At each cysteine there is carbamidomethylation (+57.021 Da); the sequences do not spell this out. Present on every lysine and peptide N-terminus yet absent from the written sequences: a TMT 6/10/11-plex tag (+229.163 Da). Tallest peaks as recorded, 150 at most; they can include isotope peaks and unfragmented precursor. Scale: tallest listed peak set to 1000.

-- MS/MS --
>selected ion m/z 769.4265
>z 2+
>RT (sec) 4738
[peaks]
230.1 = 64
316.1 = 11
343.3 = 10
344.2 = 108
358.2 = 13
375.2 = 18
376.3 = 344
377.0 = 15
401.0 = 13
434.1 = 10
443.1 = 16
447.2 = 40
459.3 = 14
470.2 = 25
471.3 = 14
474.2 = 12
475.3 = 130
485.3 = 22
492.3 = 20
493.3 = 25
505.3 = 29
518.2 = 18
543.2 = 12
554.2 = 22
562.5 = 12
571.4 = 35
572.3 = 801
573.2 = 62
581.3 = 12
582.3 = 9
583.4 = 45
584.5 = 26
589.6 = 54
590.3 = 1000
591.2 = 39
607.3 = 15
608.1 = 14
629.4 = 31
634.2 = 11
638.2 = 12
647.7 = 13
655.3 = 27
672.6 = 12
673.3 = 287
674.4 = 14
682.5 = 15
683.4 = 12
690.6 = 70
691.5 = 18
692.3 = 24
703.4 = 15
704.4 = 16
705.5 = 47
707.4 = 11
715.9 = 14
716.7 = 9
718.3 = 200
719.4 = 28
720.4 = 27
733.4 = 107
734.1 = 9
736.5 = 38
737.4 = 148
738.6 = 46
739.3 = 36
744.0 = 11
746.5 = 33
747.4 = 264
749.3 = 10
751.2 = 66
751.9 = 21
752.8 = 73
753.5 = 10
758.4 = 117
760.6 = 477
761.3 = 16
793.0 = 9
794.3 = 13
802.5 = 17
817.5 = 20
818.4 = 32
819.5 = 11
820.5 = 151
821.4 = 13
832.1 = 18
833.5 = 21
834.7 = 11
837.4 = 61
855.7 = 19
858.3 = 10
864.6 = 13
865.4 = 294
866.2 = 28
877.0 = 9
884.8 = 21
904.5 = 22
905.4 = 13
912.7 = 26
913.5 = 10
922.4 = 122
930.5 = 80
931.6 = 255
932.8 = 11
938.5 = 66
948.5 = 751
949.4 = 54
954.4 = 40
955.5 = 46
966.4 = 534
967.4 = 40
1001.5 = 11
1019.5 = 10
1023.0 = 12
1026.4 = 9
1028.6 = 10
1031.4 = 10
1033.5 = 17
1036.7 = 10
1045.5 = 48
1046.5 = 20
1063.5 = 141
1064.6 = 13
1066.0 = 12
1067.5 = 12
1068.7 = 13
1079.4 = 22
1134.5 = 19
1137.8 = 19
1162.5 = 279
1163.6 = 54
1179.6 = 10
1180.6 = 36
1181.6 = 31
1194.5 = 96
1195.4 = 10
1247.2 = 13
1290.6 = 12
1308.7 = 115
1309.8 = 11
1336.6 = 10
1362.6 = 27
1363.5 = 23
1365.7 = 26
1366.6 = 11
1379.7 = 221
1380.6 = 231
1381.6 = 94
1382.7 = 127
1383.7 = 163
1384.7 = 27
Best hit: NMDQFTPVK, 0.99
Elemental formula: C63[13C]8H114N14[15N]2O19S; Precursor mass error: +0.6 ppm; Explained intensity: 61%; Backbone bonds with an ion: 7 of 8; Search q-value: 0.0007; Protein match: F-actin-capping protein subunit alpha-1 (CAPZA1, P52907); Protein positions: 58-66; Organism: Homo sapiens; Neutral mass: 1536.838 Da; Residues whose order the peaks leave open: P7-V8
Fragment matches:
  590.3 b3
  572.3 y3
  948.5 y6
  966.4 b6
  760.6 prec-H2O²⁺
  376.3 y1
  865.4 b5
  673.3 y4
  1162.5 b8
  931.6 y6-NH3
  718.3 b4
  820.5 y5
  1063.5 y7
  475.3 y2 or b2
  344.2 b1
  1194.5 y8
  930.5 y6-H2O
  938.5 a6
  837.4 a5
  1163.6 b8 13C
  447.2 a2
  967.4 b6 13C
  591.2 b3 13C
  719.4 b4 13C
  866.2 b5 13C
  655.3 y4-H2O
  674.4 y4 13C
  821.4 y5 13C
  1064.6 y7 13C
  1195.4 y8 13C

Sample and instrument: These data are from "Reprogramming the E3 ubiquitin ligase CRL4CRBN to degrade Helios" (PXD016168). Sample origin: Homo sapiens. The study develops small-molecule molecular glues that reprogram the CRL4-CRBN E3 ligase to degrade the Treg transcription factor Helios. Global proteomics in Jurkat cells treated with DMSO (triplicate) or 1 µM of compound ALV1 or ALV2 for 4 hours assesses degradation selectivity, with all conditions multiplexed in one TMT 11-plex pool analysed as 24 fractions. Sample conditions: run type: fraction series; strain: Jurkat; material: cells; health: T-cell acute lymphoblastic leukemia cell line; time: 4 hours; tmt channels: vehicle (DMSO) x3, ALV1 1 µM, ALV2 1 µM; fraction: 5. The digesting enzyme was trypsin. Fragment spectra were generated by CID and measured on Orbitrap Fusion Lumos. Expect fragment mass errors of up to 0.5 m/z.